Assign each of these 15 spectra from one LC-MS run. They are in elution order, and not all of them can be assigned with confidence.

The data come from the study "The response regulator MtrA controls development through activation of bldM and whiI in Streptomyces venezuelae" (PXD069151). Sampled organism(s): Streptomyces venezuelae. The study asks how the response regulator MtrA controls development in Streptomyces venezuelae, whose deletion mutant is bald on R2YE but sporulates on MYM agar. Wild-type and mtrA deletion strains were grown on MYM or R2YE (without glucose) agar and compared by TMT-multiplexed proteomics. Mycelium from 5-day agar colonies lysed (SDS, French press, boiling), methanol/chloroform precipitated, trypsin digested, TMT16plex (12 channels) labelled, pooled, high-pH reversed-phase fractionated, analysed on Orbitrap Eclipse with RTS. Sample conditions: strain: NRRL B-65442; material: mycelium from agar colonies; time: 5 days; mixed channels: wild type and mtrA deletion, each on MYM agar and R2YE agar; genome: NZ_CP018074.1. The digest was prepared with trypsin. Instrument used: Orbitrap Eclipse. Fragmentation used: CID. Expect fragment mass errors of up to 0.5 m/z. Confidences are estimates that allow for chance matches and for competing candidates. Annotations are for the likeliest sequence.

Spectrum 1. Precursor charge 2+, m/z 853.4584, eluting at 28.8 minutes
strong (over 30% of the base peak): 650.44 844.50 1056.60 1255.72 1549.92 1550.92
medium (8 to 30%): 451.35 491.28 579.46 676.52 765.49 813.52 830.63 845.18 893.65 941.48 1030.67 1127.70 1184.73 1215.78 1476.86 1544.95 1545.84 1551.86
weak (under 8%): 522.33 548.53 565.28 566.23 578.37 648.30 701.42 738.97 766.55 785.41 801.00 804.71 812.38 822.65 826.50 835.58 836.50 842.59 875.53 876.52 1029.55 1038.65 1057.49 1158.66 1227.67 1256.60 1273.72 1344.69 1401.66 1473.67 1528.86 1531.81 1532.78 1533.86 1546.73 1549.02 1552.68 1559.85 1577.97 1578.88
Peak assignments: 451.35 y1 +K[+304.2071], 522.33 y2 +A, 579.46 y3 +G, 650.44 y4 +A, 765.49 y5 +D, 893.65 y6 +Q, 1030.67 y7 +H, 1158.66 y8 +Q, 1215.78 y9 +G, 1344.69 y10 +E, 491.28 b2 +[+304.2071]-GE, 548.53 b3 +G, 676.52 b4 +Q, 813.52 b5 +H, 941.48 b6 +Q, 1056.60 b7 +D, 1127.70 b8 +A, 1184.73 b9 +G, 1255.72 b10 +A, 875.53 y6-H2O, 876.52 y6-NH3, 1038.65 b7-H2O, 1227.67 a10, 844.50 precursor-H2O 2+, 766.55 y5 isotope, 1057.49 b7 isotope, 1256.60 b10 isotope
Leading candidate: [+304.2071]-GEGQHQDAGAK[+304.2071] (prob. 99%)
Mods: a TMTpro tag on the N-terminus and a TMTpro tag on K11
Calculated monoisotopic mass: 1704.9040 Da
Residues the ladder does not order: none

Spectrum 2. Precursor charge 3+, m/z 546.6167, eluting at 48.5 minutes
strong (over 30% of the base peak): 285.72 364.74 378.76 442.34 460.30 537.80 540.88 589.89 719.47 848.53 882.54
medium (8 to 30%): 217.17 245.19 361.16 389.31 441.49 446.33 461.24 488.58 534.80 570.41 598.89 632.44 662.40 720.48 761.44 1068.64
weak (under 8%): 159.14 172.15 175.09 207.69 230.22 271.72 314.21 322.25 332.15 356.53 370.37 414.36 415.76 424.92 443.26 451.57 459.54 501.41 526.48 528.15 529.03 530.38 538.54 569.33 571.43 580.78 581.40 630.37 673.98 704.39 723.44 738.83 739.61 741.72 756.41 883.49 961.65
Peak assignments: 175.09 y1 +R, 361.16 y3 +SV, 460.30 y4 +V, 662.40 y6 +DS, 719.47 y7 +G, 882.54 y8 +Y, 1068.64 y9 +W, 534.80 y9 2+, 598.89 y10 2+ +Q, 442.34 b1 +[+304.2071]-H, 570.41 b2 +Q, 285.72 b2 2+, 756.41 b3 +W, 378.76 b3 2+, 488.58 b5 2+ +YG, 589.89 b7 2+ +DS, 530.38 y5-NH3, 723.44 b10-H2O 2+, 414.36 a1, 540.88 precursor-H2O 3+, 159.14 W immonium, 443.26 b1 isotope, 461.24 y4 isotope, 571.43 b2 isotope, 720.48 y7 isotope, 883.49 y8 isotope
Leading candidate: [+304.2071]-HQWYGDSVSVR (prob. 99%)
Mods: a TMTpro tag on the N-terminus
Calculated monoisotopic mass: 1636.8282 Da
Residues the ladder does not order: D6-S7, S9-V10

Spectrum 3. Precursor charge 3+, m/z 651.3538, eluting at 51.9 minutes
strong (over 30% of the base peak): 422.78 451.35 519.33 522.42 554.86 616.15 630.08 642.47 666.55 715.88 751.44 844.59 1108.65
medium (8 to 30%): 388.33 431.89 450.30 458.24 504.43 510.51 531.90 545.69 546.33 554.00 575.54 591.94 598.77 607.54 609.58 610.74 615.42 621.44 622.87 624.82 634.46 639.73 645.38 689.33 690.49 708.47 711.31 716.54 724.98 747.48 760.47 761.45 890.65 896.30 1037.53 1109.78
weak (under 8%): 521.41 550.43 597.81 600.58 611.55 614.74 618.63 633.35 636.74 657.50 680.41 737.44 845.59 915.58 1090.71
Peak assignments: none made
Leading candidate: none found

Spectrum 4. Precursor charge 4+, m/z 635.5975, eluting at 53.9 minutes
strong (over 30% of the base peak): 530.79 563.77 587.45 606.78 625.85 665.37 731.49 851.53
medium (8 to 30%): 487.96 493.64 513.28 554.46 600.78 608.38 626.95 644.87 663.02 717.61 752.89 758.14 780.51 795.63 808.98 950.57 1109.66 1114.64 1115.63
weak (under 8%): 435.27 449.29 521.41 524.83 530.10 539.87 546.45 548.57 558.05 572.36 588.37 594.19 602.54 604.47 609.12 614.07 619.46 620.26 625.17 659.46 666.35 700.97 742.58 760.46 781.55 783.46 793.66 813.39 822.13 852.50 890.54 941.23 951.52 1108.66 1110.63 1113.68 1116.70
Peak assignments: 608.38 y6, 780.51 y8 +DG, 851.53 y9 +A, 950.57 y10 +V, 539.87 y11 2+ +Q, 758.14 y15 2+, 822.13 y16 2+ +Q, 890.54 y17 2+ +H, 546.45 b2 +[+304.2071]-QL, 659.46 b3 +L, 760.46 b4 +T, 449.29 b5 2+ +H, 513.28 b6 2+ +Q, 606.78 b8 2+ +GE, 663.02 b9 2+ +L, 731.49 b10 2+ +H, 487.96 b10 3+, 795.63 b11 2+ +Q, 563.77 b12 3+ +V, 587.45 b13 3+ +A, 625.85 b14 3+ +D, 644.87 b15 3+ +G, 752.89 b18 3+ +PAR, 808.98 b20 3+ +PA, 742.58 b4-H2O, 530.79 b11 3+ or y11-H2O 2+, 781.55 y8 isotope, 852.50 y9 isotope, 951.52 y10 isotope
Leading candidate: [+304.2071]-QLLTHQGELHQVADGPARPAP (prob. 99%)
Mods: a TMTpro tag on the N-terminus
Calculated monoisotopic mass: 2538.3628 Da
Residues the ladder does not order: Q1-L2, G7-E8, P16-R18, P19-A20

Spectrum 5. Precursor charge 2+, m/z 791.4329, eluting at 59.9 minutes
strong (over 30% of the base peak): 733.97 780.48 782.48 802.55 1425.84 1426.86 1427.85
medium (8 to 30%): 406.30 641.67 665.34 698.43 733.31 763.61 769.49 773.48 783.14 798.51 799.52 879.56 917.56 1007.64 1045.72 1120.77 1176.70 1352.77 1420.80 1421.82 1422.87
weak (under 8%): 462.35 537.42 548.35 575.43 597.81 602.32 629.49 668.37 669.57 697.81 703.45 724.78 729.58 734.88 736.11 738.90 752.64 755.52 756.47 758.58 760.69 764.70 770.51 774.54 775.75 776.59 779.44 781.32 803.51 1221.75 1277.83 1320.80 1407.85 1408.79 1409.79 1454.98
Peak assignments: 462.35 y4, 575.43 y5 +L, 703.45 y6 +Q, 802.55 y7 +V, 917.56 y8 +D, 1045.72 y9 +Q, 1176.70 y10 +M, 406.30 b1 +[+304.2071]-T, 537.42 b2 +M, 665.34 b3 +Q, 780.48 b4 +D, 879.56 b5 +V, 1007.64 b6 +Q, 1120.77 b7 +L, 1221.75 b8 +T, 1320.80 b9 +V, 1407.85 b10 +S, 782.48 precursor-H2O 2+, 781.32 b4 isotope, 803.51 y7 isotope, 1408.79 b10 isotope
Leading candidate: [+304.2071]-TMQDVQLTVSR (prob. 99%)
Mods: a TMTpro tag on the N-terminus
Calculated monoisotopic mass: 1580.8517 Da
Residues the ladder does not order: none

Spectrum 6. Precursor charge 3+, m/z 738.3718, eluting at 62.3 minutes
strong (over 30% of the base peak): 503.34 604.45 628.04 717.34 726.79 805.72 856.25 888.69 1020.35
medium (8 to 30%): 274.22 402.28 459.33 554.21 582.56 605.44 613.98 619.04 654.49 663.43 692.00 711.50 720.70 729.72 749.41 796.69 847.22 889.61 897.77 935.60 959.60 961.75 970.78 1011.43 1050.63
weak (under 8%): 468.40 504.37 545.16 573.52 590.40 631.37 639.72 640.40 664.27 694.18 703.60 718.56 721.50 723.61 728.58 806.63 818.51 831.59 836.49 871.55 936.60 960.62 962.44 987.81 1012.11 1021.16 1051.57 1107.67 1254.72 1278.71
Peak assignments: 274.22 y2 +VR, 402.28 y3 +Q, 503.34 y4 +T, 604.45 y5 +T, 717.34 y6 +L, 831.59 y7 +N, 888.69 y8 +G, 959.60 y9 +A, 582.56 y11 2+ +GM[+15.9949], 1278.71 y12 +N[+0.9840], 836.49 b5, 935.60 b6 +V, 1050.63 b7 +N[+0.9840], 1107.67 b8 +G, 1254.72 b9 +M[+15.9949], 628.04 b9 2+, 663.43 b10 2+ +A, 692.00 b11 2+ +G, 805.72 b13 2+ +NL, 856.25 b14 2+ +T, 970.78 b16 2+ +TQ, 1020.35 b17 2+ +V, 871.55 y8-NH3, 573.52 y11-H2O 2+, 818.51 b5-H2O, 619.04 b9-H2O 2+, 654.49 b10-H2O 2+, 796.69 b13-H2O 2+, 847.22 b14-H2O 2+, 961.75 b16-H2O 2+, 554.21 y10 2+ or b8 2+, 897.77 y17 2+ or b15-H2O 2+, 504.37 y4 isotope, 605.44 y5 isotope, 889.61 y8 isotope, 936.60 b6 isotope, 960.62 y9 isotope, 1051.57 b7 isotope
Leading candidate: [+304.2071]-DLTDSVN[+0.9840]GM[+15.9949]AGNLTTQVR (prob. 98%)
Mods: a TMTpro tag on the N-terminus, deamidation on N7 and oxidation on M9
Calculated monoisotopic mass: 2212.0966 Da
Residues the ladder does not order: D1-S5

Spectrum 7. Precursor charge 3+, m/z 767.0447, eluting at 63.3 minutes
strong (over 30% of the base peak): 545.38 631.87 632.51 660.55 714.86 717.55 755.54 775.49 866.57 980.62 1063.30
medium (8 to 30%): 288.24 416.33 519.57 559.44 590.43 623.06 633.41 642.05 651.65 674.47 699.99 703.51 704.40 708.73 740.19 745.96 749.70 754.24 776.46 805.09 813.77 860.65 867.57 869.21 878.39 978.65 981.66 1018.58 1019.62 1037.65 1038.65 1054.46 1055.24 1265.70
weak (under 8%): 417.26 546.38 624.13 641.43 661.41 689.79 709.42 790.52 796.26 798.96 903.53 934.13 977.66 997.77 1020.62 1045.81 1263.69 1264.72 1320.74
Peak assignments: 288.24 y2 +LR, 416.33 y3 +Q, 545.38 y4 +E, 674.47 y5 +E, 775.49 y6 +T, 903.53 y7 +Q, 1018.58 y8 +N[+0.9840], 631.87 y10 2+ +PM[+15.9949], 660.55 y11 2+ +G, 717.55 y12 2+ +N, 798.96 y13 2+ +Y, 590.43 b3 +[+304.2071]-VAD, 703.51 b4 +L, 866.57 b5 +Y, 980.62 b6 +N, 1037.65 b7 +G, 519.57 b7 2+, 641.43 b9 2+ +PM[+15.9949], 813.77 b12 2+ +N[+0.9840]QT, 878.39 b13 2+ +E, 1063.30 b16 2+ +EQL, 623.06 y10-H2O 2+, 1019.62 b7-H2O, 1263.69 b9-H2O, 1264.72 b9-NH3, 869.21 b13-H2O 2+, 997.77 b15-H2O 2+, 546.38 y4 isotope, 704.40 b4 isotope, 776.46 y6 isotope, 867.57 b5 isotope, 981.66 b6 isotope, 1038.65 b7 isotope
Leading candidate: [+304.2071]-VADLYNGPM[+15.9949]N[+0.9840]QTEEQLR (prob. 90%) or [+304.2071]-VADLYNGPM[+15.9949]NQ[+0.9840]TEEQLR (prob. 5%)
Too few site-determining ions to place the modification firmly.
Mods: a TMTpro tag on the N-terminus, oxidation on M9 and deamidation on N10
Calculated monoisotopic mass: 2298.1123 Da
Residues the ladder does not order: V1-D3, P8-M9

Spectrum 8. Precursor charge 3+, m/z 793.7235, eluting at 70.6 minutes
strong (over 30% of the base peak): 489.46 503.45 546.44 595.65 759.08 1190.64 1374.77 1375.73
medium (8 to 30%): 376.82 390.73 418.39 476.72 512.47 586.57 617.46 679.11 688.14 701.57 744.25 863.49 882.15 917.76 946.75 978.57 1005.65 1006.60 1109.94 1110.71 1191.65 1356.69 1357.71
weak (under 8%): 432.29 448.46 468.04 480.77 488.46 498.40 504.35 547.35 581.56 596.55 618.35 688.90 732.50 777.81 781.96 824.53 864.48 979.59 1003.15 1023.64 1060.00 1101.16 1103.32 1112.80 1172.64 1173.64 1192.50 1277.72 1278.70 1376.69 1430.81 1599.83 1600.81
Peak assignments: 488.46 y4, 617.46 y5 +E, 732.50 y6 +D, 863.49 y7 +M, 432.29 y7 2+, 978.57 y8 +D, 1190.64 y10 +PD, 1277.72 y11 +S, 1374.77 y12 +P, 688.14 y12 2+, 1599.83 y15 +D[-18.0106]GA, 917.76 y17 2+ +PH, 418.39 b1 +[+304.2071]-L, 546.44 b2 +Q, 390.73 b4 2+ +PH, 468.04 b6 2+ +D[-18.0106]G, 1005.65 b7 +A, 503.45 b7 2+, 595.65 b9 2+ +PS, 701.57 b11 2+ +PD, 759.08 b12 2+ +D, 824.53 b13 2+ +M, 882.15 b14 2+ +D, 946.75 b15 2+ +E, 1003.15 b16 2+ +L, 1103.32 b18 2+ +LS, 1356.69 y12-H2O, 679.11 y12-H2O 2+, 586.57 b9-H2O 2+, 618.35 y5 isotope, 864.48 y7 isotope, 979.59 y8 isotope, 1006.60 b7 isotope, 1191.65 y10 isotope, 1278.70 y11 isotope, 1357.71 y12-H2O isotope, 1375.73 y12 isotope
Leading candidate: [+304.2071]-LQPHD[-18.0106]GAPSPDDMDELLSR (prob. 45%) or [+304.2071]-LQPHDGAPS[-18.0106]PDDMDELLSR (prob. 30%) or something else (prob. 25%)
Too few site-determining ions to place the modification firmly.

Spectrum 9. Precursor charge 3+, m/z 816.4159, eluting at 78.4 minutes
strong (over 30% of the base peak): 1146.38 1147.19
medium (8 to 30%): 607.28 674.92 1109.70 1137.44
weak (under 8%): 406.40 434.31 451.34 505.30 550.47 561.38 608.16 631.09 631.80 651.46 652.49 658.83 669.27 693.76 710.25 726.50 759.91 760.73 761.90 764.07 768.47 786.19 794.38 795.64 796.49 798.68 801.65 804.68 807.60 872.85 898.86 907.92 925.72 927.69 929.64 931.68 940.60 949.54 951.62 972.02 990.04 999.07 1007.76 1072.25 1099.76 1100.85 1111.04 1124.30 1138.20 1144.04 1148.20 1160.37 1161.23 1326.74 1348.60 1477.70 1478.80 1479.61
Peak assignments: 451.34 y1 +K[+304.2071], 550.47 y2 +V, 651.46 y3 +T, 929.64 y5 +DY, 1099.76 y7 +AV, 972.02 y14 2+, 1007.76 y15 2+ +A, 925.72 b5, 674.92 b9 2+, 759.91 b11 2+ +AV, 949.54 b14 2+ +DYT, 796.49 y4-H2O, 940.60 b14-H2O 2+, 990.04 b15-H2O 2+, 1100.85 y7 isotope
Leading candidate: [+304.2071]-EAFC[+57.0215]LANTDAVDYTVK[+304.2071] with a sodium ion in place of a proton (+21.982 Da); the site is not settled (prob. 40%) or something else (prob. 60%)

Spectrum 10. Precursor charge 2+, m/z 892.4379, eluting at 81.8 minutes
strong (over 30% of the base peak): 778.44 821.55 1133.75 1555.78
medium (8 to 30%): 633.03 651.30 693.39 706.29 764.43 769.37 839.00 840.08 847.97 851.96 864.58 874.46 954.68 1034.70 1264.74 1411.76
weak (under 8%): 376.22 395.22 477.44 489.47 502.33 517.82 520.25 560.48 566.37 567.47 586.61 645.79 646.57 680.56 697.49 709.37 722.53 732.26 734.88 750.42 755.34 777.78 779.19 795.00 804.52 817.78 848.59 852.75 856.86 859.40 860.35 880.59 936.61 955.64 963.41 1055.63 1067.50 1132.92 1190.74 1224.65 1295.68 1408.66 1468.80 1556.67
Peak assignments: 520.25 y5, 651.30 y6 +M, 750.42 y7 +V, 821.55 y8 +A, 936.61 y9 +D, 1224.65 y12 +C[+57.0215]GA, 1295.68 y13 +A, 1408.66 y14 +I, 376.22 b1 +[+304.2071]-A, 489.47 b2 +I, 560.48 b3 +A, 848.59 b6 +C[+57.0215]GA, 1034.70 b8 +DA, 1133.75 b9 +V, 1264.74 b10 +M, 1411.76 b11 +M[+15.9949], 1468.80 b12 +G, 1555.78 b13 +S, 502.33 y5-H2O, 1556.67 b13 isotope
Leading candidate: [+304.2071]-AIAC[+57.0215]GADAVMM[+15.9949]GSPL (prob. 99%)
Mods: a TMTpro tag on the N-terminus, carbamidomethylation on C4 and oxidation on M11
Calculated monoisotopic mass: 1782.8639 Da
Residues the ladder does not order: C4-A6, P14-L15

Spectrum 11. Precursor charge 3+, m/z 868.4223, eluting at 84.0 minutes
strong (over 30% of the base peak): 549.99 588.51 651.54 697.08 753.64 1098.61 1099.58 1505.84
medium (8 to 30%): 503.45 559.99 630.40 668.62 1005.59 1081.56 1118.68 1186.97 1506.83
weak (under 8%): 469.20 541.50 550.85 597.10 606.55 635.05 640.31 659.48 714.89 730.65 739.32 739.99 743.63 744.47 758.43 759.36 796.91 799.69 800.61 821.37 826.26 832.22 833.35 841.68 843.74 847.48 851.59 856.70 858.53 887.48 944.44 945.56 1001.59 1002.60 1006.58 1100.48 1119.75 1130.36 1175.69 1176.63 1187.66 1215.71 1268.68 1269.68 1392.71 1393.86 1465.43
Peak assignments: 758.43 y7, 887.48 y8 +E, 944.44 y9 +G, 1001.59 y10 +G, 1098.61 y11 +P, 549.99 y11 2+, 606.55 y12 2+ +L, 1268.68 y13 +G, 635.05 y13 2+, 714.89 y14 2+ +C[+57.0215], 743.63 y15 2+ +G, 858.53 b5, 1005.59 b6 +M[+15.9949], 503.45 b6 2+, 1118.68 b7 +L, 559.99 b7 2+, 1175.69 b8 +G, 588.51 b8 2+, 668.62 b9 2+ +C[+57.0215], 1392.71 b10 +G, 697.08 b10 2+, 1505.84 b11 +L, 753.64 b11 2+, 1186.97 b20 2+, 1081.56 y11-NH3, 630.40 y6 or b3, 759.36 y7 isotope, 945.56 y9 isotope, 1002.60 y10 isotope, 1006.58 b6 isotope, 1099.58 y11 isotope, 1119.75 b7 isotope, 1176.63 b8 isotope, 1269.68 y13 isotope, 1393.86 b10 isotope, 1506.83 b11 isotope
Leading candidate: [+304.2071]-DID[-18.0106]DLM[+15.9949]LGC[+57.0215]GLPGGEQGNNLGR (prob. 30%) or [+304.2071]-D[-18.0106]IDDLM[+15.9949]LGC[+57.0215]GLPGGEQGNNLGR (prob. 30%) or [+304.2071]-DIDD[-18.0106]LM[+15.9949]LGC[+57.0215]GLPGGEQGNNLGR (prob. 30%)
Too few site-determining ions to place the modification firmly.

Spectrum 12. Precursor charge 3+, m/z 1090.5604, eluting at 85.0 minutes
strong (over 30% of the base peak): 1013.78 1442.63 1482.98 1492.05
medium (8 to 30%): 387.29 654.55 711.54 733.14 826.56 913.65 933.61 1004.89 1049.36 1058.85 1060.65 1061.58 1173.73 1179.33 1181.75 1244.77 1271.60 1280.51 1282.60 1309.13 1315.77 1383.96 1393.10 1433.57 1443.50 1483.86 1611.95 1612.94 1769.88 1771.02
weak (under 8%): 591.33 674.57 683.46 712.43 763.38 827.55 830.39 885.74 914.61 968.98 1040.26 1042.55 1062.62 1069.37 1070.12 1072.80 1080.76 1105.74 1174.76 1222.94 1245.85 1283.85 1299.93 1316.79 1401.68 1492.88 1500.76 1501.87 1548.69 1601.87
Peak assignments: 387.29 y3 +VLR, 654.55 y6 +PAV, 711.54 y7 +G, 826.56 y8 +D, 913.65 y9 +S, 1060.65 y10 +M[+15.9949], 1173.73 y11 +I, 1244.77 y12 +A, 1315.77 y13 +A, 1500.76 y15 +GQ, 1601.87 y16 +T, 763.38 b6, 933.61 b8 +GL, 1080.76 b9 +F, 1181.75 b10 +T, 1611.95 b14, 1769.88 b16 +GT, 1013.78 b19 2+ +GQA, 1049.36 b20 2+ +A, 1105.74 b21 2+ +I, 1179.33 b22 2+ +M[+15.9949], 1222.94 b23 2+ +S, 1280.51 b24 2+ +D, 1393.10 b27 2+ +GPA, 1442.63 b28 2+ +V, 1492.05 b29 2+ +V, 1042.55 y10-H2O, 968.98 b18-H2O 2+, 1004.89 b19-H2O 2+, 1040.26 b20-H2O 2+, 1299.93 b25-H2O 2+, 1433.57 b28-H2O 2+, 1383.96 b27-H2O 2+ or b12, 1482.98 b29-H2O 2+ or b13, 712.43 y7 isotope, 827.55 y8 isotope, 914.61 y9 isotope, 1061.58 y10 isotope, 1174.76 y11 isotope, 1245.85 y12 isotope, 1316.79 y13 isotope, 1501.87 y15 isotope, 1612.94 b14 isotope, 1771.02 b16 isotope
Leading candidate: [+304.2071]-GGATGN[+0.9840]GLFTTTVEGTGQAAIM[+15.9949]SDGPAVVLR (prob. 90%)
Mods: a TMTpro tag on the N-terminus, deamidation on N6 and oxidation on M22
Calculated monoisotopic mass: 3268.6570 Da
Residues the ladder does not order: G1-N6, G7-L8, T11-E14, G17-Q18, P26-A27, L30-R31

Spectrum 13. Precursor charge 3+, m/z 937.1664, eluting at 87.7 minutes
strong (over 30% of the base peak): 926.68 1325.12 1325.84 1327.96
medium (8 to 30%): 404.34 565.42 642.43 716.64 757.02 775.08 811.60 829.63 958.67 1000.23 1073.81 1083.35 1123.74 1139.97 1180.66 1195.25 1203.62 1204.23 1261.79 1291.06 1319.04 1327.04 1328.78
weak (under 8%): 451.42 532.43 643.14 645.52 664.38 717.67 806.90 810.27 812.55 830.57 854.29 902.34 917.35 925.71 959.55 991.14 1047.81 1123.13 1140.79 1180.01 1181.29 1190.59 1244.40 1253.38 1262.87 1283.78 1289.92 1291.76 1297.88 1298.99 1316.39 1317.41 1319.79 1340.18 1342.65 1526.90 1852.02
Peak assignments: none made
Leading candidate: unidentified

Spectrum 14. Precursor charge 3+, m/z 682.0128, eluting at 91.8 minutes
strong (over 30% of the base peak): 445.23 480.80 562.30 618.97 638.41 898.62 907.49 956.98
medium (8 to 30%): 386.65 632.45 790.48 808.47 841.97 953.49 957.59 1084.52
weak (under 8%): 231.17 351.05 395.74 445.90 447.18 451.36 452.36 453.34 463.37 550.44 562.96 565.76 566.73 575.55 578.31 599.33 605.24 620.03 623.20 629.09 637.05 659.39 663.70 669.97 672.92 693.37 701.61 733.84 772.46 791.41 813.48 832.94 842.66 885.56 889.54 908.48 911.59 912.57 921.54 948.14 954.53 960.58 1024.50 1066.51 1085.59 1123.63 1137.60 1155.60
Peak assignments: 231.17 y2 +VL, 463.37 y4 +TM, 578.31 y5 +D, 693.37 y6 +D, 808.47 y7 +D, 921.54 y8 +L, 1084.52 y9 +Y, 1155.60 y10 +A, 632.45 b4, 790.48 b6 +SA, 889.54 b7 +V, 960.58 b8 +A, 480.80 b8 2+, 1123.63 b9 +Y, 562.30 b9 2+, 618.97 b10 2+ +L, 841.97 b14 2+, 907.49 b15 2+ +M, 956.98 b16 2+ +V, 1066.51 y9-H2O, 832.94 b14-H2O 2+, 898.62 b15-H2O 2+, 948.14 b16-H2O 2+, 445.23 b7 2+ or y4-H2O, 1085.59 y9 isotope
Leading candidate: [+304.2071]-QAAGSAVAYLDDDTMVL (prob. 90%)
Mods: a TMTpro tag on the N-terminus
Calculated monoisotopic mass: 2043.0155 Da
Residues the ladder does not order: Q1-G4, S5-A6

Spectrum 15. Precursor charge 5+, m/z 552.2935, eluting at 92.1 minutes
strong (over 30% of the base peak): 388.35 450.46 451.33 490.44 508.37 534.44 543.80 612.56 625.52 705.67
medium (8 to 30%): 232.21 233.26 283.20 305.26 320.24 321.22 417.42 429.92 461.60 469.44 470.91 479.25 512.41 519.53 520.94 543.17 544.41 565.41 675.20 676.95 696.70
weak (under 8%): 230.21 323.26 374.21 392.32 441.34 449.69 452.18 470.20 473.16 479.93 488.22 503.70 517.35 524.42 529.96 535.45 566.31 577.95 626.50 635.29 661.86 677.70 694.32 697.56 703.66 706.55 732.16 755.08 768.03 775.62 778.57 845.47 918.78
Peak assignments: 565.41 y2 +NK[+304.2071], 283.20 y2 2+, 775.62 y4 +PL, 388.35 y4 2+, 519.53 y6 2+ +DF, 612.56 y7 2+ +W, 676.95 y8 2+ +E, 705.67 y9 2+ +G, 755.08 y10 2+ +V, 544.41 b3 +[+304.2071]-VGT[-18.0106], 429.92 b7 2+, 625.52 b10 2+ +VEY, 675.20 b11 2+ +V, 768.03 b13 2+ +GE, 566.31 y2 isotope
Leading candidate: [+304.2071]-VGT[-18.0106]GGEAVEYVGEWDFPLNK[+304.2071] (prob. 60%) or [+304.2071]-VGTGGE[-18.0106]AVEYVGEWDFPLNK[+304.2071] (prob. 20%) or something else (prob. 20%)
Too few site-determining ions to place the modification firmly.